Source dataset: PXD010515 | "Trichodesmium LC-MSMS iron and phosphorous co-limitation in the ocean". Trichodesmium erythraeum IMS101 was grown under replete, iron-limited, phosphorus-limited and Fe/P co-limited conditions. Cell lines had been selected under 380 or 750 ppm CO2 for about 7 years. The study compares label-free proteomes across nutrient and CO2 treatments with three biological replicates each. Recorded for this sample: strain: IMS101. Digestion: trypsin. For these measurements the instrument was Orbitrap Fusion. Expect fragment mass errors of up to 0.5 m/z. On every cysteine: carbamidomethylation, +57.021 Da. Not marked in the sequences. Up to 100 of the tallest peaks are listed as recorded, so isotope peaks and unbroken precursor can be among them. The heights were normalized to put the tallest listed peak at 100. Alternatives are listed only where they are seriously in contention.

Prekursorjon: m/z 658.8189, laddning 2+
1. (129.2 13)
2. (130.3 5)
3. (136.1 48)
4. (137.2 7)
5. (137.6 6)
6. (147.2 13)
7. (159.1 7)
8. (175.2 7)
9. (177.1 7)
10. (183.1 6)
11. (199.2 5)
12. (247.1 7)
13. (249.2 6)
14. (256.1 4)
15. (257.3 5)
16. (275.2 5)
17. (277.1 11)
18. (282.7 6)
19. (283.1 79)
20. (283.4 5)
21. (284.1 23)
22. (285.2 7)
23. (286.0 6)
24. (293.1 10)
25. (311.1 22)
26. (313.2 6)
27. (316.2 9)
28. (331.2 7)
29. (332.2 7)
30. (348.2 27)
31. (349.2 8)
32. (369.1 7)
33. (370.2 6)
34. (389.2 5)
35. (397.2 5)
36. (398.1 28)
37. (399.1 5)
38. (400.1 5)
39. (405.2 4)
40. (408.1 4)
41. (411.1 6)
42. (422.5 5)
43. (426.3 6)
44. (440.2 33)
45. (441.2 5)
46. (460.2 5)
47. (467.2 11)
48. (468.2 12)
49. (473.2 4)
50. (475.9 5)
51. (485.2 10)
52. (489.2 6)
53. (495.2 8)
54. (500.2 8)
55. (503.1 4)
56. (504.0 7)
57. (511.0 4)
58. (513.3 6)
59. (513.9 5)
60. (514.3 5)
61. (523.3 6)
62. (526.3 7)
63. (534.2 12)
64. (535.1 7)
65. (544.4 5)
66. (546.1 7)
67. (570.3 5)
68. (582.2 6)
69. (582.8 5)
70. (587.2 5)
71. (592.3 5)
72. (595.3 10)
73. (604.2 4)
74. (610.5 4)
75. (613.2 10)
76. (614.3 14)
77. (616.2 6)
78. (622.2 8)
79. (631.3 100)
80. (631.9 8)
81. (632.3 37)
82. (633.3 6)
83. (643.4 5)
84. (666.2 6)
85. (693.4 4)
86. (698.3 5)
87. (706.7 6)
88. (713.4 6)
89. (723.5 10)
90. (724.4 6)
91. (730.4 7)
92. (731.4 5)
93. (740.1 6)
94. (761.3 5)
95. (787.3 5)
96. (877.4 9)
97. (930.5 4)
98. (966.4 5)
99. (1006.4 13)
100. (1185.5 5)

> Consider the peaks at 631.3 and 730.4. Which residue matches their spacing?
The gap is 99.1, which matches valine (V), residue mass 99.1.

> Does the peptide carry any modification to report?
No.

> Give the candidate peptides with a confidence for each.
FYEFVPWNSK
Certainty: very high

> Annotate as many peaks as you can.
mz,ion
147.2,y1
348.2,y3
534.2,y4
631.3,y5
316.2,y5++
730.4,y6
877.4,y7
1006.4,y8
311.1,b2
440.2,b3
587.2,b4
331.2,y3-NH3
613.2,y5-H2O
614.3,y5-NH3
713.4,y6-NH3
293.1,b2-H2O
283.1,a2
136.1,Imm-Y
159.1,Imm-W
441.2,b3 M+1

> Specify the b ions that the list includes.
b2, b3 and b4.